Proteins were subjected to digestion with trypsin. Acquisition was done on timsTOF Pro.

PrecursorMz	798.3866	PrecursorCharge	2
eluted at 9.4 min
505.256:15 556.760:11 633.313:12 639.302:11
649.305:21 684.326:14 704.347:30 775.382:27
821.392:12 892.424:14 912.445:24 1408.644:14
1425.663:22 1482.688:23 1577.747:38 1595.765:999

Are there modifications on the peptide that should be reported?
Yes, the peptide is modified: carbamidomethylation on C15.

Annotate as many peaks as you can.
| m/z | ion |
|---|---|
| 505.256 | y4 |
| 556.760 | y10 2+ |
| 633.313 | y5 |
| 649.305 | y13 2+ |
| 684.326 | b8 |
| 704.347 | y6 |
| 775.382 | y7 |
| 821.392 | b9 |
| 892.424 | b10 |
| 912.445 | y8 |
| 1408.644 | y14-NH3 |
| 1425.663 | y14 |
| 1482.688 | y15 |
| 1595.765 | precursor |

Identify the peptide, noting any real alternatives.
1. LGQGGAAEHAAQAVC[+57.0215]R 0.99

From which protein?
Lipid-A-disaccharide synthase (Amuc_2052, B2UP91), residues 357 to 372.

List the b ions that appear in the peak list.
b8, b9 and b10.

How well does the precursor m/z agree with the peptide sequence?
Calculation gives m/z 798.3890, hence an error of -3.0 ppm.

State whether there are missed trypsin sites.
No missed sites.